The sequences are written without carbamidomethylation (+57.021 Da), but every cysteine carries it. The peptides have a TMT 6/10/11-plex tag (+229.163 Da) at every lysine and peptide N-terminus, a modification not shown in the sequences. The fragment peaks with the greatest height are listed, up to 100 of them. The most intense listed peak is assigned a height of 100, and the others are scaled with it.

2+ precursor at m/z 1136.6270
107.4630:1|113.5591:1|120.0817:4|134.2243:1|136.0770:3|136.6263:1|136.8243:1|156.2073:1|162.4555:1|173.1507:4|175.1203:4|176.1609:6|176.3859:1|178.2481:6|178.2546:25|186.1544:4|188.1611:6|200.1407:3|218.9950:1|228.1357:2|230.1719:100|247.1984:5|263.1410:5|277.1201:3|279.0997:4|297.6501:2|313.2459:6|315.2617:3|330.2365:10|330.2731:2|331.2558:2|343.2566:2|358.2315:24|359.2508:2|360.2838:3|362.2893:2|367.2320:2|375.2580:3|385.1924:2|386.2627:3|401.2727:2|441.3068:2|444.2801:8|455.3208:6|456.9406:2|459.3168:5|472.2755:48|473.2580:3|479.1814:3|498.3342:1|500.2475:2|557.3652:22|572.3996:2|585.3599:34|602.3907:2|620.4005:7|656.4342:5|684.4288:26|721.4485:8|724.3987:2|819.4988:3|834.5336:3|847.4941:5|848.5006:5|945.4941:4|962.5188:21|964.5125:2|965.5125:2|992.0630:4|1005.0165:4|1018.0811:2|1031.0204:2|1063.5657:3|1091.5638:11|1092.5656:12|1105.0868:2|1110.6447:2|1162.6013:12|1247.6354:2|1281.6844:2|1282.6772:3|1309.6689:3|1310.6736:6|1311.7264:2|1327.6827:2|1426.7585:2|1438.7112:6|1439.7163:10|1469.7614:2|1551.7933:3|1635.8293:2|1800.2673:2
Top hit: QNIVYDEAFEITKPF - very strong
Mods: only the fixed ones
Precursor error: +8.9 ppm
Explained intensity: 74%
Cleavages seen: 13 of 14
Protein match: Abortive phage infection protein C-terminal domain-containing protein (Dhaf_2826, B8FXD1)
Position in protein: 369-383
Taxon: Desulfitobacterium hafniense
Measured neutral mass: 2271.239 Da
Termini: one end was not made by the enzyme
Residues the ladder does not order: P14-F15
Fragment assignments: 120.0817 (imm. F) | 136.0770 (imm. Y) | 200.1407 (internal-NI-CO) | 228.1357 (internal-NI) | 230.1719 (whole tag) | 263.1410 (y2) | 277.1201 (internal-FE) | 279.0997 (internal-YD) | 330.2365 (a1) | 358.2315 (b1) | 441.3068 (internal-TK-H2O) | 444.2801 (a2) | 455.3208 (internal-KP) | 459.3168 (internal-TK) | 472.2755 (b2) | 479.1814 (internal-YDEA) | 557.3652 (a3) | 572.3996 (internal-ITK) | 585.3599 (b3) | 602.3907 (y3-H2O) | 620.4005 (y3) | 656.4342 (a4) | 684.4288 (b4) | 721.4485 (y4) | 819.4988 (a5) | 834.5336 (y5) | 847.4941 (b5) | 848.5006 (b5 M+1) | 945.4941 (b6-NH3) | 962.5188 (b6) | 1063.5657 (a7) | 1091.5638 (b7) | 1092.5656 (b7 M+1) | 1110.6447 (y7) | 1162.6013 (b8) | 1309.6689 (b9) | 1438.7112 (b10) | 1439.7163 (b10 M+1) | 1551.7933 (b11) | 1635.8293 (b12-NH3)

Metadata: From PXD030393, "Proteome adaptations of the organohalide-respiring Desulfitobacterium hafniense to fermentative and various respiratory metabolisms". Origin (species): Desulfitobacterium hafniense DCB-2. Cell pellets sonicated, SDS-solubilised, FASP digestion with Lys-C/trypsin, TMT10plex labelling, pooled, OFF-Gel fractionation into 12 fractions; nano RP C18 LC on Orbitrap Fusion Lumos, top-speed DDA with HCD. Experimental condition: strain: DCB-2; material: cells; extract: OFF-Gel peptide fraction; fraction: 01. The protein sample was treated with trypsin for digestion. Note that the data were acquired on Orbitrap Fusion Lumos with HCD fragmentation.